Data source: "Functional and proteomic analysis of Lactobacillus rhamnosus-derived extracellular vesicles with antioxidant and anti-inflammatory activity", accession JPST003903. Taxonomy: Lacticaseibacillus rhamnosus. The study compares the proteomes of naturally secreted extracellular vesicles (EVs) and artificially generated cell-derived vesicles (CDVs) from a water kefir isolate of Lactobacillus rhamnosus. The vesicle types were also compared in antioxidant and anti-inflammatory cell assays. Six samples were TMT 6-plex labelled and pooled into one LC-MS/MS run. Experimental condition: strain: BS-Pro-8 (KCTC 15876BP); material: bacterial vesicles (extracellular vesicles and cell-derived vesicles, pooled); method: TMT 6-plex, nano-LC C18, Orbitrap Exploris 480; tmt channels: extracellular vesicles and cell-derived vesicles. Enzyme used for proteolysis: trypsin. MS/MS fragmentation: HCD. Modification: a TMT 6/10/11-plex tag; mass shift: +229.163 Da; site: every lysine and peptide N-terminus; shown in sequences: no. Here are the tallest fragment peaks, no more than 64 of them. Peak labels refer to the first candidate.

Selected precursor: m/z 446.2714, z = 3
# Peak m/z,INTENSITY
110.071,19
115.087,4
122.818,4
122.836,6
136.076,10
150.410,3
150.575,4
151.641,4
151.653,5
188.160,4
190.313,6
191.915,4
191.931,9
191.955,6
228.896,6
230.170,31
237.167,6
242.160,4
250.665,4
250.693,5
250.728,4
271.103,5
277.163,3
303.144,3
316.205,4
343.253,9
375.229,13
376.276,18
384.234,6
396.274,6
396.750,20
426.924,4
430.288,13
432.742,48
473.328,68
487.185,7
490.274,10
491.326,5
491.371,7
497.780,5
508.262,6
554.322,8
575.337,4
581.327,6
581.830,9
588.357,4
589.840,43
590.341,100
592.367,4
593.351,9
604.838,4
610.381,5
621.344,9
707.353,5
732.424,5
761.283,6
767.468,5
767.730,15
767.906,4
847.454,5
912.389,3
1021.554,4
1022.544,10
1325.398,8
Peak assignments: 376.28 y1; 473.33 y2; 237.17 y2^2; 588.36 y3; 497.78 y6^2; 343.25 b1; 430.29 b2; 593.35 b3; 375.23 b4^2; 432.74 b5^2; 575.34 b3-18; 732.42 b4-17; 847.45 b5-17; 136.08 immonium Y; 230.17 cleaved tag
Peptide call: LSYRDPK
Confidence: confident
Chemical formula: C55[13C]8H103N13[15N]2O16 | Calculated monoisotopic mass: 1335.7916 Da | Intensity explained: 36% | Species: Lacticaseibacillus rhamnosus | Observed mass: 1335.792 Da | Residues whose order the peaks leave open: none